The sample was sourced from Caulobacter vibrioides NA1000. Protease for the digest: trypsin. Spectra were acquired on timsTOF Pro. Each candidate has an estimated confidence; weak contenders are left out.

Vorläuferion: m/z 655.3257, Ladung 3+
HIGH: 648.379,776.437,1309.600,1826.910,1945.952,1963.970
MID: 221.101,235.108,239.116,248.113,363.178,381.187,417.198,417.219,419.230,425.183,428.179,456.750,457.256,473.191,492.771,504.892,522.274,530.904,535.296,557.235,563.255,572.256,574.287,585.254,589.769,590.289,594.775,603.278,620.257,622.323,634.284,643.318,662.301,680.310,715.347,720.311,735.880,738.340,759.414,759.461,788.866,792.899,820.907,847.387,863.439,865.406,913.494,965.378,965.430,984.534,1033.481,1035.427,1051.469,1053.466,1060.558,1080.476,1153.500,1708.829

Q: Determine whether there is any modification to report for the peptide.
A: No reportable modification.

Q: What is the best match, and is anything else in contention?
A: HTAANANWNAHQLFNVR - 0.99

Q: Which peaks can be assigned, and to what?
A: 535.296: y4 | 648.379: y5 | 776.437: y6 | 913.494: y7 | 457.256: y7 2+ | 984.534: y8 | 492.771: y8 2+ | 863.439: y15 2+ | 1826.910: y16 | 239.116: b2 | 381.187: b4 | 680.310: b7 | 1051.469: b10 | 594.775: b11 2+ | 715.347: b13 2+ | 788.866: b14 2+ | 759.414: y6-NH3 | 1708.829: y15-NH3 | 221.101: b2-H2O | 363.178: b4-H2O | 662.301: b7-H2O | 425.183: b8-NH3 2+ | 1963.970: prec

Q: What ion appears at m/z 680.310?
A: The peak at m/z 680.310 is b7: the first 7 residues (HTAANAN), charge 1+.